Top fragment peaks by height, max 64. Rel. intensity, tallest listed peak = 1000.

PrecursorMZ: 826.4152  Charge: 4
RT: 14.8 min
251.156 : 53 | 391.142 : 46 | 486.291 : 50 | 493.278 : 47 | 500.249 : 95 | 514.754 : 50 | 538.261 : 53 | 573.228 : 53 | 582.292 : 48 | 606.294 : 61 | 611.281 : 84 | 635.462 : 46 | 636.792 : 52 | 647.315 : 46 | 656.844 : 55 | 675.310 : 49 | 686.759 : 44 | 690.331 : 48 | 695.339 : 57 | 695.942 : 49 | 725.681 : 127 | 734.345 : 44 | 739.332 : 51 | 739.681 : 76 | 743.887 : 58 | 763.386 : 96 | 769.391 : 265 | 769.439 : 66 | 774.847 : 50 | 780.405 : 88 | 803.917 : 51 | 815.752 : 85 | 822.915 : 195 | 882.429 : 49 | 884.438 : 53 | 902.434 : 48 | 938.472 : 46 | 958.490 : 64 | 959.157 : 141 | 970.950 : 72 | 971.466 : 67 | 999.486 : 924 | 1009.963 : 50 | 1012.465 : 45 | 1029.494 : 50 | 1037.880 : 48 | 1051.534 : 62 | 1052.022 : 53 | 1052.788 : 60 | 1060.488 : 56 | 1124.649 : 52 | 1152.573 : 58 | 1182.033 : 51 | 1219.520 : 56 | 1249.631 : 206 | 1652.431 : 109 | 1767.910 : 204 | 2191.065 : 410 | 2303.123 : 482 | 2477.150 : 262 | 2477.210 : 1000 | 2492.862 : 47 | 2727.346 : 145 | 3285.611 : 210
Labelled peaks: y5 675.310; y7 902.434; y8 999.486; y8^2 500.249; y10 1249.631; y14 1767.910; y22 2727.346; b6 690.331; b9^2 538.261; b16^2 970.950; b18 2191.065; b19^2 1152.573; internal EILH 493.278
Plausible peptides:
1) ADNKFNKEQQNAFYEILHLPNLNEEQR (probable)
Modified residues: none; Elemental formula: C145H220N42O47; Bond coverage: 10 of 26; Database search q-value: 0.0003; Protein match: Immunoglobulin G-binding protein A (spa, P38507)

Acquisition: Proteins were digested with trypsin.